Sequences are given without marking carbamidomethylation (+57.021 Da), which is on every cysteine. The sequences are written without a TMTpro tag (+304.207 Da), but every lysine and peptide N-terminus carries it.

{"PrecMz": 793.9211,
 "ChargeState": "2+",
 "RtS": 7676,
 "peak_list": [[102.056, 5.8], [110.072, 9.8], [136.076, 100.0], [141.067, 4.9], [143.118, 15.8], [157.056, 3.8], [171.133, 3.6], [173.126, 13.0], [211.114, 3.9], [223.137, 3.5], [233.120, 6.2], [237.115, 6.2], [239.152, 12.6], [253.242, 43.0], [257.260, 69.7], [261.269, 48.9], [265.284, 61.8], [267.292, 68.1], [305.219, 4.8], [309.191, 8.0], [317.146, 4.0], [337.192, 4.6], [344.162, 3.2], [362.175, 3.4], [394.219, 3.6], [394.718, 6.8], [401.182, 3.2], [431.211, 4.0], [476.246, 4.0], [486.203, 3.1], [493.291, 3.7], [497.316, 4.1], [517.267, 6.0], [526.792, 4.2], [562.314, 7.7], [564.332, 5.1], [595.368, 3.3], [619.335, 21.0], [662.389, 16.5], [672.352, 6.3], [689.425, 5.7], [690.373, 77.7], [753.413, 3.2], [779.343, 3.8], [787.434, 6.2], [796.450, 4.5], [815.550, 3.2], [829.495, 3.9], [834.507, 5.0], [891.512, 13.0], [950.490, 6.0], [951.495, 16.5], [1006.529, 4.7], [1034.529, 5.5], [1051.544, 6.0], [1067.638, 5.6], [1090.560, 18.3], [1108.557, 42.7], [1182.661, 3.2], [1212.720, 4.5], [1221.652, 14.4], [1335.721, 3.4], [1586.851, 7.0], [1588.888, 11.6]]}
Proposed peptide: QEGAPYTGILYA (confidence 99%)
PTMs: only the fixed ones; Calculated mass: 1585.8313 Da; Backbone bonds with an ion: 8 of 11; Specificity: one end was not made by the enzyme; Residues whose order the peaks leave open: Q1-E2, L10-A12
Explained peaks: 102.056 -> immonium E | 136.076 -> immonium Y | 562.314 -> b2 | 619.335 -> b3 | 690.373 -> b4 | 787.434 -> b5 | 950.490 -> b6 | 1051.544 -> b7 | 1090.560 -> b8-H2O | 1108.557 -> b8 | 1221.652 -> b9

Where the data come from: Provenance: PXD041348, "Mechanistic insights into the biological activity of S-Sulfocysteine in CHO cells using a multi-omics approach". Sample: Cricetulus griseus. The sample: run type: fraction series; strain: CHO-K1 GS; material: cells; extract: tryptic peptides, high pH reversed-phase fraction; fraction: fraction 2. Digestion protease: trypsin. MS used: timsTOF Pro.